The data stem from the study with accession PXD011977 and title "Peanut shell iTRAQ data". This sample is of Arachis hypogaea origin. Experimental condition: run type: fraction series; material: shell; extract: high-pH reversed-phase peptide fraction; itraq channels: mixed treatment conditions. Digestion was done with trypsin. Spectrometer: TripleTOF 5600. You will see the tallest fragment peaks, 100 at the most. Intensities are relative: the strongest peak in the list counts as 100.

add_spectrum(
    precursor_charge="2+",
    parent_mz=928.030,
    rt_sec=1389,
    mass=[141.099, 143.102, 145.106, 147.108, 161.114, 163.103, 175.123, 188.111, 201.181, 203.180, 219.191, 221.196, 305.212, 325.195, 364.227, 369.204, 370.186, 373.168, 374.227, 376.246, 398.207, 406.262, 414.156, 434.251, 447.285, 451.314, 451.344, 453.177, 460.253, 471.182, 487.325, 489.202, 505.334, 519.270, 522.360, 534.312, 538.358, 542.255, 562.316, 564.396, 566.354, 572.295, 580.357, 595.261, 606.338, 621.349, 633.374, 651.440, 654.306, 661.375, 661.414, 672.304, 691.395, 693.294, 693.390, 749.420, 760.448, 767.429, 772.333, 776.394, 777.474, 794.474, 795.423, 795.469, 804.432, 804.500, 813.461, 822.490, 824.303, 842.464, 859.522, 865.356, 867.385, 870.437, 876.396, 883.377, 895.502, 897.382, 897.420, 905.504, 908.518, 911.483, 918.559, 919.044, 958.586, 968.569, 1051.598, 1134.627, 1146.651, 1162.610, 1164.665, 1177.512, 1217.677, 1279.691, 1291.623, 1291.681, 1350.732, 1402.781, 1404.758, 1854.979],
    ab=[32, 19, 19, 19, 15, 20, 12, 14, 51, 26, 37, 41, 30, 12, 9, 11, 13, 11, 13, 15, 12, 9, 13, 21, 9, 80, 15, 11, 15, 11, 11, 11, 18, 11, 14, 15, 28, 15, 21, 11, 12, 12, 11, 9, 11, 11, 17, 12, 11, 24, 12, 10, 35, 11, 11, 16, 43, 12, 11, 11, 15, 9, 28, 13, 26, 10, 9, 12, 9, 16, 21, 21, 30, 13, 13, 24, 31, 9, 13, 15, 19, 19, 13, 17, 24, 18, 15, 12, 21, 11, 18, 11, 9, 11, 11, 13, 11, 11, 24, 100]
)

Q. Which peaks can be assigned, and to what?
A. 451.314 = y1 | 564.396 = y2 | 822.490 = y4 | 1051.598 = y6 | 1164.665 = y7 | 1279.691 = y8 | 1350.732 = y9 | 505.334 = b2 | 691.395 = b4 | 1162.610 = b8 | 1291.681 = b9 | 1404.758 = b10 | 1146.651 = y7-H2O | 487.325 = b2-H2O | 1134.627 = a8 | 919.044 = prec-H2O++ | 305.212 = tag ion

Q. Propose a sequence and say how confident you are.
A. [+304.2054]-SLADITQEEIK[+304.2054]
Confidence: very high, 99%
Next best: -

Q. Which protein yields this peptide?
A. Inositol-tetrakisphosphate 1-kinase (Ahy_B01g054801, A0A445AUB9), residues 205 to 215.